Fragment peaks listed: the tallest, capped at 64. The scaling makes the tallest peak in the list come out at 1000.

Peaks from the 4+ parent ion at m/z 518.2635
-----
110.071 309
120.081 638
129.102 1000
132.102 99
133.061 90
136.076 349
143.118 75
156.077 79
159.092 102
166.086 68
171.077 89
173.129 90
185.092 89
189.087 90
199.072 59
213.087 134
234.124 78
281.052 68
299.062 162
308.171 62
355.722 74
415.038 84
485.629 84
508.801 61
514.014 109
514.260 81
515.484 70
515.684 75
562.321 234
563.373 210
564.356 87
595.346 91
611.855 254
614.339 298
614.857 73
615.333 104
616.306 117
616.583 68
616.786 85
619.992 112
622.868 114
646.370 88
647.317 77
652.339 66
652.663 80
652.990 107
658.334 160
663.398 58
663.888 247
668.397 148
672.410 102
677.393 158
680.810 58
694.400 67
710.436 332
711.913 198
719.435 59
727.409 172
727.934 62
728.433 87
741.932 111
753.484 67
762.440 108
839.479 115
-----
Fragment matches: [(120.081, "F immonium"), (132.102, "y1"), (185.092, "a2"), (213.087, "b2"), (355.722, "y5^2"), (514.014, "p-NH3^4"), (563.373, "y4"), (619.992, "y14^3"), (658.334, "y15^3"), (680.810, "b11^2"), (710.436, "y5"), (839.479, "y6")]
Candidate: PDQRSKFENEEFFRKL, 90%
Mods: none
Formula: C93H140N26O28
Theoretical neutral mass: 2069.0330 Da
Precursor mass error: -3.9 ppm
Intensity explained: 24%
Bonds covered: 6 of 15
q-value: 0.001
Source protein: Core-binding factor subunit beta (CBFB, Q13951)
Location: 6-21
Protein's organism: Homo sapiens
Neutral mass: 2069.025 Da
Residues the ladder does not order: Q3-E10, F13-K15

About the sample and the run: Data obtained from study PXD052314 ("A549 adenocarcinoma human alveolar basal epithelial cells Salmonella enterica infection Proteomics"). Species listed for the study: Escherichia coli and Homo sapiens. Keep in mind that nobody digested this sample with a protease before measuring it. The fragmentation method was HCD, and the measurements were made on Orbitrap Exploris 480.